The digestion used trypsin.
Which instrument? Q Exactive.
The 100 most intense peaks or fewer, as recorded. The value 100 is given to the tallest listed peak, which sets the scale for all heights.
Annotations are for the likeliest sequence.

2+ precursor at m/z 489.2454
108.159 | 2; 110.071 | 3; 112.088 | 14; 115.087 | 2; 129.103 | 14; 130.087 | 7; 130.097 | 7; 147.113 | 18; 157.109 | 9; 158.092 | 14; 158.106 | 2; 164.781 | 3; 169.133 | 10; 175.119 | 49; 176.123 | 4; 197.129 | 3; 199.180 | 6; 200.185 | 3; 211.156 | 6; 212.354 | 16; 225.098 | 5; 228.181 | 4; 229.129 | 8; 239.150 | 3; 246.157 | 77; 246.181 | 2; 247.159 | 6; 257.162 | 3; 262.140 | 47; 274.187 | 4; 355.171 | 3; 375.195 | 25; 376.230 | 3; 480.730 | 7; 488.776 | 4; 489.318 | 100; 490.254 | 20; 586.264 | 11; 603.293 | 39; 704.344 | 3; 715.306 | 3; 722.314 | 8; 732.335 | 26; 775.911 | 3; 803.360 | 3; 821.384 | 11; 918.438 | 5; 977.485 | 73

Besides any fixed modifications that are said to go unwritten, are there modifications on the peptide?
No modification to report.

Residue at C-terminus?
That is arginine (R).

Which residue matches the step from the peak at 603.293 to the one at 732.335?
Subtraction gives 129.042, which matches the residue mass of glutamate (E) (129.043).

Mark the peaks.
R-NH3 immonium (112.088) | y(1)-H2O (157.109) | y(1)-NH3 (158.092) | y(1) (175.119) | y(1) M+1 (176.123) | a(2) (228.181) | y(2)-NH3 (229.129) | b(2)-NH3 (239.150) | y(2) (246.157) | y(2) M+1 (247.159) | y(3) (375.195) | parent-NH3²⁺ (480.730) | b(5)-NH3 (586.264) | b(5) (603.293) | a(6) (704.344) | b(6)-NH3 (715.306) | y(6) (722.314) | b(6) (732.335) | y(7) (821.384) | parent (977.485)

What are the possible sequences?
{"RVTMDEAR": "99%"}

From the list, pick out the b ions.
b5 and b6.

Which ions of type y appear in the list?
y1, y2, y3, y6 and y7.